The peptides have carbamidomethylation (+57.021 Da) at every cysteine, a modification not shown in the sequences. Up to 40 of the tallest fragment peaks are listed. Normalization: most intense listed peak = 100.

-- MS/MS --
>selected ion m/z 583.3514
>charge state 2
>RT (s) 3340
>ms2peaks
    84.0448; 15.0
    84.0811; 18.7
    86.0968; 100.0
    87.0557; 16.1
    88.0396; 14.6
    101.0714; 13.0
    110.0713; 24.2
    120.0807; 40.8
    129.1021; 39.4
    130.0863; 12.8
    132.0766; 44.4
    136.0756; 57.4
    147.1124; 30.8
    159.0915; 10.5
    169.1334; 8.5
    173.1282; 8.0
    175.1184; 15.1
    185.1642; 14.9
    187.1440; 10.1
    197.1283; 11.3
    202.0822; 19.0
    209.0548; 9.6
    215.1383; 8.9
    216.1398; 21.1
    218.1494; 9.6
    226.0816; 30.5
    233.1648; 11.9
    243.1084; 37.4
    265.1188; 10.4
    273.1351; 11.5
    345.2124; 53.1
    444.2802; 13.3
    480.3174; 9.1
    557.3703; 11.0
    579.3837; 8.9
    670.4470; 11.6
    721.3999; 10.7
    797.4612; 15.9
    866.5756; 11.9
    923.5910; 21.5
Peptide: NQGPVIIVPTK, 0.99
Theoretical neutral mass: 1164.6867 Da; Precursor error: +1.4 ppm; Bond coverage: 7 of 10; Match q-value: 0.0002; Order not fixed by the main ion series: N1-Q2, P4-V5, P9-T10
Fragment ions: 84.0448 imm. Q-NH3, 84.0811 imm. K-NH3, 86.0968 imm. L/I, 87.0557 a1, 101.0714 imm. Q, 129.1021 y1-H2O, 130.0863 y1-NH3, 147.1124 y1, 169.1334 internal PV-CO, 197.1283 internal PV, 226.0816 b2-NH3, 243.1084 b2, 345.2124 y3, 444.2802 y4, 557.3703 y5, 670.4470 y6, 866.5756 y8, 923.5910 y9

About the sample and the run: The protease here was trypsin. The instrument was Q Exactive HF-X, and the fragmentation method was HCD.